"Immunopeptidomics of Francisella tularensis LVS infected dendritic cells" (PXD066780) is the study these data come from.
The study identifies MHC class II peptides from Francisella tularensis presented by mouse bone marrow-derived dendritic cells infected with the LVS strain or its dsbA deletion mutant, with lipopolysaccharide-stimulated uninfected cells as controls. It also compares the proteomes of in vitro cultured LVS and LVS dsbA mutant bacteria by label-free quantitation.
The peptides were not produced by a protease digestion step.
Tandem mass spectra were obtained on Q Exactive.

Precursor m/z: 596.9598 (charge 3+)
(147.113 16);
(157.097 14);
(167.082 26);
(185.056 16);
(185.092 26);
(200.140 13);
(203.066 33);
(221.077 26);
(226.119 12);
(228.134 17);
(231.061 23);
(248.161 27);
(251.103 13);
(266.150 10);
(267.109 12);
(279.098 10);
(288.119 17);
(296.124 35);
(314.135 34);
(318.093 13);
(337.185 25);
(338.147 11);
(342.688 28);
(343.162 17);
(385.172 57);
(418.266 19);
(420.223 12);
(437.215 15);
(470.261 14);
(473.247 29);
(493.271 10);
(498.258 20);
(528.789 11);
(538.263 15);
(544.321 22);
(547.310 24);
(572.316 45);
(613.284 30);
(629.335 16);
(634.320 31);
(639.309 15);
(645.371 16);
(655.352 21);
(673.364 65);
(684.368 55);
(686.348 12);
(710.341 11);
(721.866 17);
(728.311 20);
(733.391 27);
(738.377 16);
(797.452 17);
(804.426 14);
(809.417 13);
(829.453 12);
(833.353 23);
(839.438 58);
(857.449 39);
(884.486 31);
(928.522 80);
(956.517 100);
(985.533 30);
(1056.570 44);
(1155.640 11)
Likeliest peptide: TRSQVTPSVPSEALDDS, 90%
Modified residues: none; Formula: C73H121N21O31; Mass error: +2.1 ppm; Explained intensity: 51%; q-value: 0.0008; Order taken from the database: T1-Q4, P7-S8, P10-D15, D16-S17
Explained peaks: 956.517 b9, 928.522 a9, 673.364 b6, 839.438 b8-H2O, 385.172 internal PSEA, 572.316 b5, 857.449 b8, 296.124 internal PSE-H2O, 314.135 internal PSE, 203.066 y2-H2O, 613.284 internal PSEALD, 473.247 b4, 221.077 y2, 337.185 b6 2+, 833.353 y8, 544.321 a5, 655.352 b6-H2O, 498.258 internal PSEAL, 288.119 internal SEA, 645.371 a6, 318.093 y3-H2O, 829.453 a8, 420.223 b8-H2O 2+